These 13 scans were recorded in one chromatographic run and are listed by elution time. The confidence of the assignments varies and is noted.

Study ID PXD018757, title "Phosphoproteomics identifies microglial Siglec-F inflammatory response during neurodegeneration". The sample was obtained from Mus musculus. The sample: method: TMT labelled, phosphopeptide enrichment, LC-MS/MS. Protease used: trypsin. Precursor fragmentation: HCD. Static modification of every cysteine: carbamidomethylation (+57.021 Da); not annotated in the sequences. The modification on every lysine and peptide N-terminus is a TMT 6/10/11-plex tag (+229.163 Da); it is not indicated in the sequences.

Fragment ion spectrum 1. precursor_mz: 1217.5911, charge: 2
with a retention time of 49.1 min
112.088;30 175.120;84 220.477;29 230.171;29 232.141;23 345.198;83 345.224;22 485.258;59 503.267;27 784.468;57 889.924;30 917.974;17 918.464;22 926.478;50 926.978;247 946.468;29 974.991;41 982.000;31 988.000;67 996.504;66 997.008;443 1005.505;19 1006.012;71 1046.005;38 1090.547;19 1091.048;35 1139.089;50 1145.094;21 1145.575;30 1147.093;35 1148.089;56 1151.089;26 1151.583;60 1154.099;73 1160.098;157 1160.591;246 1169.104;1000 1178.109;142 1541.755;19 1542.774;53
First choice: DAS[Phospho]PGRGSHSQSSSPGALTLGR (more likely than not); DASPGRGSHSQSSS[Phospho]PGALTLGR (less likely)
Too few site-determining ions to place the modification firmly.
Neutral mass: 2433.168 Da
Fragment matches for the first candidate:
112.088;30 [R-NH3 immonium] 175.120;84 [y1] 220.477;29 [n/a] 230.171;29 [tag ion] 232.141;23 [y2] 345.198;83 [b1] 345.224;22 [y3] 485.258;59 [b3-H3PO4] 503.267;27 [n/a] 784.468;57 [y8] 889.924;30 [n/a] 917.974;17 [n/a] 918.464;22 [n/a] 926.478;50 [y19 2+] 926.978;247 [n/a] 946.468;29 [n/a] 974.991;41 [n/a] 982.000;31 [n/a] 988.000;67 [n/a] 996.504;66 [b19-H3PO4 2+] 997.008;443 [n/a] 1005.505;19 [n/a] 1006.012;71 [n/a] 1046.005;38 [n/a] 1090.547;19 [n/a] 1091.048;35 [n/a] 1139.089;50 [n/a] 1145.094;21 [n/a] 1145.575;30 [n/a] 1147.093;35 [n/a] 1148.089;56 [n/a] 1151.089;26 [n/a] 1151.583;60 [n/a] 1154.099;73 [n/a] 1160.098;157 [n/a] 1160.591;246 [n/a] 1169.104;1000 [n/a] 1178.109;142 [n/a] 1541.755;19 [y16] 1542.774;53 [n/a]

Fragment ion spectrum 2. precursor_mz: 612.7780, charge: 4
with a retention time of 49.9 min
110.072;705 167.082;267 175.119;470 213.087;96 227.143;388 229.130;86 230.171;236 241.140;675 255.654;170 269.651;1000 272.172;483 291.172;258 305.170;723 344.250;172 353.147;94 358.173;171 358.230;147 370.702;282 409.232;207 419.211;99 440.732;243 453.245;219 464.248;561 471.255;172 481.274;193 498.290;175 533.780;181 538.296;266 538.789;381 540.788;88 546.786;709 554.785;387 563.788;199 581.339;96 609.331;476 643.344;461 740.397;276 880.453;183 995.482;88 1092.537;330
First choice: GGHGAINS[Phospho]PSAPDAS[Phospho]PPHHPR (almost certain)
Chemical formula: C95[13C]4H153N32[15N]O36P2
Neutral mass: 2447.083 Da
Fragment matches:
110.072;705 [H immonium] 167.082;267 [n/a] 175.119;470 [y1] 213.087;96 [internal-PD] 227.143;388 [n/a] 229.130;86 [n/a] 230.171;236 [tag ion] 241.140;675 [b3 2+] 255.654;170 [n/a] 269.651;1000 [b4 2+] 272.172;483 [y2] 291.172;258 [n/a] 305.170;723 [b5 2+] 344.250;172 [n/a] 353.147;94 [n/a] 358.173;171 [n/a] 358.230;147 [n/a] 370.702;282 [y6 2+] 409.232;207 [y3] 419.211;99 [n/a] 440.732;243 [y8-H3PO4 2+] 453.245;219 [b8-H3PO4 2+] 464.248;561 [n/a] 471.255;172 [n/a] 481.274;193 [b3] 498.290;175 [n/a] 533.780;181 [n/a] 538.296;266 [b4] 538.789;381 [n/a] 540.788;88 [n/a] 546.786;709 [n/a] 554.785;387 [n/a] 563.788;199 [n/a] 581.339;96 [a5] 609.331;476 [b5] 643.344;461 [y5] 740.397;276 [y6] 880.453;183 [y8-H3PO4] 995.482;88 [y9-H3PO4] 1092.537;330 [y10-H3PO4]

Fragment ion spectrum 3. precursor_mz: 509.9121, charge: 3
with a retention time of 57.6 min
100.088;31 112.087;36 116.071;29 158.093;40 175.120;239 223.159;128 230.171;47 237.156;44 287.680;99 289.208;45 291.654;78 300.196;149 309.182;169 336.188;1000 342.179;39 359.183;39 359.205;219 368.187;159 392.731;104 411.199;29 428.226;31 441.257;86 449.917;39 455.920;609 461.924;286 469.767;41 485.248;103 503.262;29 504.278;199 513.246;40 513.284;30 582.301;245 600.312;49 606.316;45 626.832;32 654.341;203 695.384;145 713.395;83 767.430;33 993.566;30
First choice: SRM[Oxidation]DLPGS[Phospho]PSR (almost certain)
Chemical formula: C56[13C]4H104N18[15N]O23PS
Neutral mass: 1526.714 Da
Fragment matches:
100.088;31 [n/a] 112.087;36 [R-NH3 immonium] 116.071;29 [n/a] 158.093;40 [y1-NH3] 175.120;239 [y1] 223.159;128 [n/a] 230.171;47 [tag ion] 237.156;44 [b2 2+] 287.680;99 [n/a] 289.208;45 [a1] 291.654;78 [y6-H3PO4 2+] 300.196;149 [n/a] 309.182;169 [n/a] 336.188;1000 [n/a] 342.179;39 [y3-NH3] 359.183;39 [b4-H2O 2+] 359.205;219 [y3] 368.187;159 [b4 2+] 392.731;104 [n/a] 411.199;29 [n/a] 428.226;31 [y4-H3PO4] 441.257;86 [n/a] 449.917;39 [n/a] 455.920;609 [n/a] 461.924;286 [n/a] 469.767;41 [n/a] 485.248;103 [y5-H3PO4] 503.262;29 [n/a] 504.278;199 [n/a] 513.246;40 [n/a] 513.284;30 [n/a] 582.301;245 [y6-H3PO4] 600.312;49 [n/a] 606.316;45 [n/a] 626.832;32 [n/a] 654.341;203 [n/a] 695.384;145 [y7-H3PO4] 713.395;83 [n/a] 767.430;33 [n/a] 993.566;30 [n/a]

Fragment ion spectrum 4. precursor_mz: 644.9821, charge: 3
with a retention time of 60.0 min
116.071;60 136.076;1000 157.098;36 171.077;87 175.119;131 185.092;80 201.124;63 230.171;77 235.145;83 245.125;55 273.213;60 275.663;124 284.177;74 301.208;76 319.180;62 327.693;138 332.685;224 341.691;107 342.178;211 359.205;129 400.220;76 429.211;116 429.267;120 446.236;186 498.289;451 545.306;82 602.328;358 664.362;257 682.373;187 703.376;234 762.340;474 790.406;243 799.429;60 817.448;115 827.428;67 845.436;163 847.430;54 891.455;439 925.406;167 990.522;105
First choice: AQS[Phospho]PSYVTSTGVSPSR (almost certain)
Chemical formula: C76[13C]4H131N21[15N]O31P
Neutral mass: 1931.924 Da
Fragment matches:
116.071;60 [n/a] 136.076;1000 [Y immonium] 157.098;36 [internal-GV] 171.077;87 [n/a] 175.119;131 [y1] 185.092;80 [internal-PS] 201.124;63 [internal-VT] 230.171;77 [tag ion] 235.145;83 [n/a] 245.125;55 [y2-NH3] 273.213;60 [a1] 275.663;124 [n/a] 284.177;74 [n/a] 301.208;76 [b1] 319.180;62 [n/a] 327.693;138 [n/a] 332.685;224 [n/a] 341.691;107 [n/a] 342.178;211 [y3-NH3] 359.205;129 [y3] 400.220;76 [n/a] 429.211;116 [y4-NH3] 429.267;120 [b2] 446.236;186 [y4] 498.289;451 [b3-H3PO4] 545.306;82 [y5] 602.328;358 [y6] 664.362;257 [n/a] 682.373;187 [b5-H3PO4] 703.376;234 [y7] 762.340;474 [b5-H2O] 790.406;243 [y8] 799.429;60 [n/a] 817.448;115 [n/a] 827.428;67 [n/a] 845.436;163 [b6-H3PO4] 847.430;54 [n/a] 891.455;439 [y9] 925.406;167 [b6-H2O] 990.522;105 [y10]

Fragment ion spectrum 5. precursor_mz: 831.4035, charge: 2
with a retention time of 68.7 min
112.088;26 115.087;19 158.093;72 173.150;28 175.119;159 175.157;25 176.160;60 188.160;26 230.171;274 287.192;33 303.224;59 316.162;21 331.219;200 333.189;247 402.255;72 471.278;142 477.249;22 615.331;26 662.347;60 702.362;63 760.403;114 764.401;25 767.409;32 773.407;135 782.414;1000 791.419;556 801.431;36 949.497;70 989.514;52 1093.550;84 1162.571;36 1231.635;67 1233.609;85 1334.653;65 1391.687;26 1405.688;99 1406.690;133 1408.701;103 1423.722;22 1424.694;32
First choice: TAS[Phospho]GSSVTSLEGTR (almost certain)
Chemical formula: C61[13C]4H114N18[15N]O29P
Neutral mass: 1660.792 Da
Fragment matches:
112.088;26 [R-NH3 immonium] 115.087;19 [n/a] 158.093;72 [y1-NH3] 173.150;28 [n/a] 175.119;159 [y1] 175.157;25 [n/a] 176.160;60 [n/a] 188.160;26 [n/a] 230.171;274 [tag ion] 287.192;33 [n/a] 303.224;59 [a1] 316.162;21 [y3-NH3] 331.219;200 [b1] 333.189;247 [y3] 402.255;72 [b2] 471.278;142 [b3-H3PO4] 477.249;22 [n/a] 615.331;26 [b5-H3PO4] 662.347;60 [y6] 702.362;63 [b6-H3PO4] 760.403;114 [n/a] 764.401;25 [n/a] 767.409;32 [n/a] 773.407;135 [n/a] 782.414;1000 [p-H3PO4 2+] 791.419;556 [n/a] 801.431;36 [b7-H3PO4] 949.497;70 [y9] 989.514;52 [b9-H3PO4] 1093.550;84 [y11] 1162.571;36 [y12-H3PO4] 1231.635;67 [b11-H3PO4] 1233.609;85 [y13-H3PO4] 1334.653;65 [n/a] 1391.687;26 [n/a] 1405.688;99 [n/a] 1406.690;133 [n/a] 1408.701;103 [n/a] 1423.722;22 [n/a] 1424.694;32 [n/a]

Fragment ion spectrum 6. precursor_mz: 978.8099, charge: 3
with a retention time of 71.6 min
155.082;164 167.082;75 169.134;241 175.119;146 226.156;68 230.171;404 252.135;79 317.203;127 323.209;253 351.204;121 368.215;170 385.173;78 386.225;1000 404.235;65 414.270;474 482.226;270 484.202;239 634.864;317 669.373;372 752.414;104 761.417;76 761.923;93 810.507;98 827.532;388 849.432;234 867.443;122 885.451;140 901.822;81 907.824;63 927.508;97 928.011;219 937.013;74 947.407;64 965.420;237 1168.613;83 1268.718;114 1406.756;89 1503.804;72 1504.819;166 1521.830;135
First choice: SS[Phospho]PPATDPGPVPSS[Phospho]PSQEPPTKR (more likely than not); SSPPAT[Phospho]DPGPVPSS[Phospho]PSQEPPTKR (less likely); SS[Phospho]PPATDPGPVPS[Phospho]SPSQEPPTKR (less likely)
Too few site-determining ions to place the modification firmly.
Neutral mass: 2933.408 Da
Fragment matches for the first candidate:
155.082;164 [internal-PG] 167.082;75 [n/a] 169.134;241 [n/a] 175.119;146 [y1] 226.156;68 [n/a] 230.171;404 [tag ion] 252.135;79 [internal-PGP] 317.203;127 [b1] 323.209;253 [n/a] 351.204;121 [internal-PGPV] 368.215;170 [n/a] 385.173;78 [internal-PATD] 386.225;1000 [b2-H3PO4] 404.235;65 [n/a] 414.270;474 [y5 2+] 482.226;270 [internal-PPATD] 484.202;239 [b2] 634.864;317 [y9 2+] 669.373;372 [y10-H3PO4 2+] 752.414;104 [b6-H3PO4] 761.417;76 [y12-H3PO4 2+] 761.923;93 [y12-H3PO4 2+ M+1] 810.507;98 [y5-NH3] 827.532;388 [y5] 849.432;234 [n/a] 867.443;122 [b7-H3PO4] 885.451;140 [n/a] 901.822;81 [n/a] 907.824;63 [n/a] 927.508;97 [n/a] 928.011;219 [n/a] 937.013;74 [n/a] 947.407;64 [b7-H2O] 965.420;237 [b7] 1168.613;83 [n/a] 1268.718;114 [y9] 1406.756;89 [n/a] 1503.804;72 [n/a] 1504.819;166 [n/a] 1521.830;135 [y12-H3PO4]

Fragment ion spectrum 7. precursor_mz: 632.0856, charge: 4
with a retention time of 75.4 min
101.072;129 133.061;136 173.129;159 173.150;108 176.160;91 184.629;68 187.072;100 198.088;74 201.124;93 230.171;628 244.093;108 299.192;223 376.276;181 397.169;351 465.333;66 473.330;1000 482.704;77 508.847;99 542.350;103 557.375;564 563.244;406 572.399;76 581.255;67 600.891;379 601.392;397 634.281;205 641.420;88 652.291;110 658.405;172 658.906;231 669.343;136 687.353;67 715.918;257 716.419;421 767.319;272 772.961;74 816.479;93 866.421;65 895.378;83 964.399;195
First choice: S[Phospho]PSADQSLDDSPSKVPK (almost certain)
Chemical formula: C97[13C]12H181N23[15N]3O39P
Neutral mass: 2524.313 Da
Fragment matches:
101.072;129 [Q immonium] 133.061;136 [n/a] 173.129;159 [internal-SL-CO] 173.150;108 [n/a] 176.160;91 [n/a] 184.629;68 [n/a] 187.072;100 [internal-AD] 198.088;74 [n/a] 201.124;93 [internal-SL] 230.171;628 [tag ion] 244.093;108 [internal-DQ] 299.192;223 [n/a] 376.276;181 [y1] 397.169;351 [b1] 465.333;66 [y4 2+] 473.330;1000 [y2] 482.704;77 [n/a] 508.847;99 [y5 2+] 542.350;103 [internal-PSK] 557.375;564 [y6 2+] 563.244;406 [b3-H2O] 572.399;76 [y3] 581.255;67 [b3] 600.891;379 [y7 2+] 601.392;397 [y7 2+ M+1] 634.281;205 [b4-H2O] 641.420;88 [internal-PSKV] 652.291;110 [b4] 658.405;172 [y8 2+] 658.906;231 [y8 2+ M+1] 669.343;136 [b5-H3PO4] 687.353;67 [n/a] 715.918;257 [y9 2+] 716.419;421 [y9 2+ M+1] 767.319;272 [b5] 772.961;74 [n/a] 816.479;93 [n/a] 866.421;65 [n/a] 895.378;83 [b6] 964.399;195 [b7-H2O]

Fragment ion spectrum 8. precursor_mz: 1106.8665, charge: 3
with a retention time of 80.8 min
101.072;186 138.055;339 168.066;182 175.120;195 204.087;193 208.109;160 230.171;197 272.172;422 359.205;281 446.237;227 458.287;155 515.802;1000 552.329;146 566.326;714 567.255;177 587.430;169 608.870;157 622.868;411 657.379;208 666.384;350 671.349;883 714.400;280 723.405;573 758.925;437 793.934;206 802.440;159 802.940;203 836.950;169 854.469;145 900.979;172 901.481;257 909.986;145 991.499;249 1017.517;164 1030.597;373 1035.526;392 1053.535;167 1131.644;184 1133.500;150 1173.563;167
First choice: KQAEDTISNASSQLSS[Phospho]PPTS[Phospho]PQSSPR (more likely than not); KQAEDTISNASS[Phospho]QLSSPPTS[Phospho]PQSSPR (less likely); KQAEDTISNASSQLSS[Phospho]PPT[Phospho]SPQSSPR (less likely)
Too few site-determining ions to place the modification firmly.
Neutral mass: 3317.578 Da
Fragment matches for the first candidate:
101.072;186 [Q immonium] 138.055;339 [n/a] 168.066;182 [n/a] 175.120;195 [y1] 204.087;193 [n/a] 208.109;160 [n/a] 230.171;197 [tag ion] 272.172;422 [y2] 359.205;281 [y3] 446.237;227 [y4] 458.287;155 [b4 2+] 515.802;1000 [b5 2+] 552.329;146 [n/a] 566.326;714 [b6 2+] 567.255;177 [y10 2+] 587.430;169 [b1] 608.870;157 [n/a] 622.868;411 [b7 2+] 657.379;208 [b8-H2O 2+] 666.384;350 [b8 2+] 671.349;883 [y6] 714.400;280 [b9-H2O 2+] 723.405;573 [b9 2+] 758.925;437 [b10 2+] 793.934;206 [b11-NH3 2+] 802.440;159 [b11 2+] 802.940;203 [b11 2+ M+1] 836.950;169 [b12-H2O 2+] 854.469;145 [n/a] 900.979;172 [b13-H2O 2+] 901.481;257 [b13-NH3 2+] 909.986;145 [b13 2+] 991.499;249 [n/a] 1017.517;164 [n/a] 1030.597;373 [b5] 1035.526;392 [y10-H3PO4] 1053.535;167 [n/a] 1131.644;184 [b6] 1133.500;150 [y10] 1173.563;167 [n/a]

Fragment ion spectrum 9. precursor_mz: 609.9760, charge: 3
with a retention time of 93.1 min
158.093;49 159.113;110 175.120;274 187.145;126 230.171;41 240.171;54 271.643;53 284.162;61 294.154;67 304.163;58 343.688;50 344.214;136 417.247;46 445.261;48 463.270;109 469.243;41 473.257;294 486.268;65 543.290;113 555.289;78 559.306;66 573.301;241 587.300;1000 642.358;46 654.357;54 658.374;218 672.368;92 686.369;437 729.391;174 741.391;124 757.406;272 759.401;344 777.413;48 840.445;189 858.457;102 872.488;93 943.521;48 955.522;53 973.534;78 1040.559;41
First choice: NENVATLSVSS[Phospho]LER (about even); NENVATLSVS[Phospho]SLER (about even)
Too few site-determining ions to place the modification firmly.
Neutral mass: 1826.906 Da
Fragment matches for the first candidate:
158.093;49 [y1-NH3] 159.113;110 [n/a] 175.120;274 [y1] 187.145;126 [n/a] 230.171;41 [tag ion] 240.171;54 [n/a] 271.643;53 [n/a] 284.162;61 [n/a] 294.154;67 [n/a] 304.163;58 [y2] 343.688;50 [n/a] 344.214;136 [b1] 417.247;46 [y3] 445.261;48 [a2] 463.270;109 [n/a] 469.243;41 [n/a] 473.257;294 [b2] 486.268;65 [y4-H3PO4] 543.290;113 [n/a] 555.289;78 [n/a] 559.306;66 [a3] 573.301;241 [y5-H3PO4] 587.300;1000 [b3] 642.358;46 [n/a] 654.357;54 [n/a] 658.374;218 [a4] 672.368;92 [y6-H3PO4] 686.369;437 [b4] 729.391;174 [n/a] 741.391;124 [n/a] 757.406;272 [b5] 759.401;344 [y7-H3PO4] 777.413;48 [n/a] 840.445;189 [b6-H2O] 858.457;102 [b6] 872.488;93 [y8-H3PO4] 943.521;48 [n/a] 955.522;53 [n/a] 973.534;78 [y9-H3PO4] 1040.559;41 [b8-H2O]

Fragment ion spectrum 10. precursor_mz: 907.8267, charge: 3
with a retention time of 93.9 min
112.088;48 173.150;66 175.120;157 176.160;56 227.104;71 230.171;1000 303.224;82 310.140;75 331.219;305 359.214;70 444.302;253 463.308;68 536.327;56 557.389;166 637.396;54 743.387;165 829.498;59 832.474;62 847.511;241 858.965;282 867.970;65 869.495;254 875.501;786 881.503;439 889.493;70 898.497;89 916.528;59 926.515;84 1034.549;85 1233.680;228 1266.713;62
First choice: TLLSETSSQSSKS[Phospho]PSLSSK (more likely than not)
Neutral mass: 2720.458 Da
Fragment matches:
112.088;48 [n/a] 173.150;66 [n/a] 175.120;157 [n/a] 176.160;56 [n/a] 227.104;71 [n/a] 230.171;1000 [tag ion] 303.224;82 [a1] 310.140;75 [n/a] 331.219;305 [b1] 359.214;70 [n/a] 444.302;253 [b2] 463.308;68 [y2] 536.327;56 [n/a] 557.389;166 [b3] 637.396;54 [y8-H3PO4 2+] 743.387;165 [n/a] 829.498;59 [y6-H2O] 832.474;62 [n/a] 847.511;241 [y6] 858.965;282 [n/a] 867.970;65 [n/a] 869.495;254 [n/a] 875.501;786 [y13-H3PO4 2+] 881.503;439 [n/a] 889.493;70 [n/a] 898.497;89 [n/a] 916.528;59 [y7-H3PO4] 926.515;84 [n/a] 1034.549;85 [n/a] 1233.680;228 [n/a] 1266.713;62 [n/a]

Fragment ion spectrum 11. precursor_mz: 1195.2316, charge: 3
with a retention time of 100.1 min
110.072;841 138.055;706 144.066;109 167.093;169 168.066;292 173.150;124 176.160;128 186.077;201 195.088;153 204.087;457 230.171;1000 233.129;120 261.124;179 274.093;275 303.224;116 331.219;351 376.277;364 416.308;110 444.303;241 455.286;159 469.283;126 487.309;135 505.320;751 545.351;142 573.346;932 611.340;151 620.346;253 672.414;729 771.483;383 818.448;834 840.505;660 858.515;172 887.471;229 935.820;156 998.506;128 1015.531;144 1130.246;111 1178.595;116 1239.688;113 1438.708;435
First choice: TLEVVSPS[Phospho]QSVTGSAGHTPYYQS[Phospho]PTDEK (less likely); TLEVVSPSQSVTGSAGHT[Phospho]PYYQS[Phospho]PTDEK (less likely); TLEVVS[Phospho]PSQSVTGSAGHTPYYQS[Phospho]PTDEK (less likely); TLEVVSPSQS[Phospho]VTGSAGHTPYYQS[Phospho]PTDEK (less likely)
Too few site-determining ions to place the modification firmly.
Neutral mass: 3582.673 Da
Fragment matches for the first candidate:
110.072;841 [H immonium] 138.055;706 [n/a] 144.066;109 [n/a] 167.093;169 [internal-GH-CO] 168.066;292 [n/a] 173.150;124 [n/a] 176.160;128 [n/a] 186.077;201 [n/a] 195.088;153 [internal-GH] 204.087;457 [n/a] 230.171;1000 [tag ion] 233.129;120 [internal-PY-CO] 261.124;179 [internal-PY] 274.093;275 [n/a] 303.224;116 [a1] 331.219;351 [b1] 376.277;364 [y1] 416.308;110 [a2] 444.303;241 [b2] 455.286;159 [n/a] 469.283;126 [n/a] 487.309;135 [y2-H2O] 505.320;751 [y2] 545.351;142 [a3] 573.346;932 [b3] 611.340;151 [n/a] 620.346;253 [y3] 672.414;729 [b4] 771.483;383 [b5] 818.448;834 [y5] 840.505;660 [b6-H2O] 858.515;172 [b6] 887.471;229 [y6-H3PO4] 935.820;156 [n/a] 998.506;128 [n/a] 1015.531;144 [y7-H3PO4] 1130.246;111 [n/a] 1178.595;116 [y8-H3PO4] 1239.688;113 [b10-H3PO4] 1438.708;435 [y10-H3PO4]

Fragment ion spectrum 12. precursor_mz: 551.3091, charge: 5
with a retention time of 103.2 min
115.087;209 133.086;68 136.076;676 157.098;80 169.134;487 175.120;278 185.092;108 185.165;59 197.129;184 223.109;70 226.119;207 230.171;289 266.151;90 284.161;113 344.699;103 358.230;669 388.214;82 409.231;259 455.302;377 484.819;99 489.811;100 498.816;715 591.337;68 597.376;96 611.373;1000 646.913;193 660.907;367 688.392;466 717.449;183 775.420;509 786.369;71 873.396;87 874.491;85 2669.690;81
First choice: QPPKSPQVLYSPVSPLS[Phospho]PHR (almost certain)
Chemical formula: C117[13C]8H201N30[15N]2O35P
Neutral mass: 2751.509 Da
Fragment matches:
115.087;209 [n/a] 133.086;68 [n/a] 136.076;676 [Y immonium] 157.098;80 [internal-SP-CO] 169.134;487 [internal-PV-CO] 175.120;278 [y1] 185.092;108 [internal-SP] 185.165;59 [n/a] 197.129;184 [internal-PV] 223.109;70 [n/a] 226.119;207 [internal-PQ] 230.171;289 [tag ion] 266.151;90 [internal-SPV-H2O] 284.161;113 [internal-SPV] 344.699;103 [y6-H3PO4 2+] 358.230;669 [b1] 388.214;82 [y7-H3PO4 2+] 409.231;259 [y3] 455.302;377 [b4 2+] 484.819;99 [n/a] 489.811;100 [b5-H2O 2+] 498.816;715 [b5 2+] 591.337;68 [y5-H3PO4] 597.376;96 [n/a] 611.373;1000 [b7 2+] 646.913;193 [n/a] 660.907;367 [b8 2+] 688.392;466 [y6-H3PO4] 717.449;183 [b9 2+] 775.420;509 [y7-H3PO4] 786.369;71 [y6] 873.396;87 [y7] 874.491;85 [y8-H3PO4] 2669.690;81 [n/a]

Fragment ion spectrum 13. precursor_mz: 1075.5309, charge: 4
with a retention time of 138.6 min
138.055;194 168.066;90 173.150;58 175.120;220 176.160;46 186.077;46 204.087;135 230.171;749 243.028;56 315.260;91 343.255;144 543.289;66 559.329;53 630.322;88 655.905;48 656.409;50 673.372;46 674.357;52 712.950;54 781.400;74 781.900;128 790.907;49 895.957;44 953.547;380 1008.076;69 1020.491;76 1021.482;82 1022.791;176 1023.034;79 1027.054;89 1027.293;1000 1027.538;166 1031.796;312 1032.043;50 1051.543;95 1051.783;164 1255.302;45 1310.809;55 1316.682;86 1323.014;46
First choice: ISENYS[Phospho]DKS[Phospho]DVENADESSSSILKPLISPAAER (less likely); ISENYS[Phospho]DKSDVENADESSSS[Phospho]ILKPLISPAAER (less likely); ISENYS[Phospho]DKSDVENADESSS[Phospho]SILKPLISPAAER (less likely); ISENYS[Phospho]DKSDVENADES[Phospho]SSSILKPLISPAAER (less likely)
Too few site-determining ions to place the modification firmly.
Neutral mass: 4298.094 Da
Fragment matches for the first candidate:
138.055;194 [n/a] 168.066;90 [n/a] 173.150;58 [n/a] 175.120;220 [y1] 176.160;46 [n/a] 186.077;46 [n/a] 204.087;135 [n/a] 230.171;749 [tag ion] 243.028;56 [n/a] 315.260;91 [a1] 343.255;144 [b1] 543.289;66 [y5] 559.329;53 [b3] 630.322;88 [y6] 655.905;48 [y10 2+] 656.409;50 [y10 2+ M+1] 673.372;46 [b4] 674.357;52 [n/a] 712.950;54 [n/a] 781.400;74 [n/a] 781.900;128 [n/a] 790.907;49 [n/a] 895.957;44 [n/a] 953.547;380 [y9] 1008.076;69 [n/a] 1020.491;76 [b7-H3PO4] 1021.482;82 [n/a] 1022.791;176 [n/a] 1023.034;79 [n/a] 1027.054;89 [n/a] 1027.293;1000 [n/a] 1027.538;166 [n/a] 1031.796;312 [n/a] 1032.043;50 [n/a] 1051.543;95 [n/a] 1051.783;164 [n/a] 1255.302;45 [n/a] 1310.809;55 [y10] 1316.682;86 [n/a] 1323.014;46 [n/a]